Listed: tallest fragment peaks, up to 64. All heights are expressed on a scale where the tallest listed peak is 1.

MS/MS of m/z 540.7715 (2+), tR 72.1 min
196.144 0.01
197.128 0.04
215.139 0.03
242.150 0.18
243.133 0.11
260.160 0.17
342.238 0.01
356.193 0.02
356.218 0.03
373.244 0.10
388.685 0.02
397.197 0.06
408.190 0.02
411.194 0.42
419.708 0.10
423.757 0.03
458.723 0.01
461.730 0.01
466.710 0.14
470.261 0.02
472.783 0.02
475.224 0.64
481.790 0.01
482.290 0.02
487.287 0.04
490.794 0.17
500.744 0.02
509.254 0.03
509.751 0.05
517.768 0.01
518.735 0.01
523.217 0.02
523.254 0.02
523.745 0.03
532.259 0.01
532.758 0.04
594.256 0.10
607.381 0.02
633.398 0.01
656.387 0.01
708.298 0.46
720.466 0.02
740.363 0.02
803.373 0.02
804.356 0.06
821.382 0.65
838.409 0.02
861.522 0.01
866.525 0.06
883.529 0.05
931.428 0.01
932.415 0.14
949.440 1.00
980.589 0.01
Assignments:
  260.160 y2
  373.244 y3
  487.287 y4
  408.190 b3
  523.217 b4
  594.256 b5
  708.298 b6
  821.382 b7
  949.440 b8
  242.150 y2-H2O
  243.133 y2-NH3
  356.218 y3-NH3
  470.261 y4-NH3
  803.373 b7-H2O
  804.356 b7-NH3
  931.428 b8-H2O
  932.415 b8-NH3
  532.259 p-NH3(2+)
  356.193 internal NIQ
Likeliest peptide: FPYDANIQI, almost certain, 98%
Molecular formula: C51H73N11O15 | Calculated monoisotopic mass: 1079.5288 Da | From protein: Intermembrane lipid transfer protein VPS13C (VPS13C, Q709C8) | Protein positions: 3041-3049 | Species: Homo sapiens | Observed mass: 1079.528 Da | Stretches of unproven order: F1-Y3

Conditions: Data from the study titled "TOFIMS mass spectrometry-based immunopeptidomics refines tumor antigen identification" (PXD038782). The analysed material came from Homo sapiens. These peptides were analyzed without prior protease digestion. Fragmentation used: CID.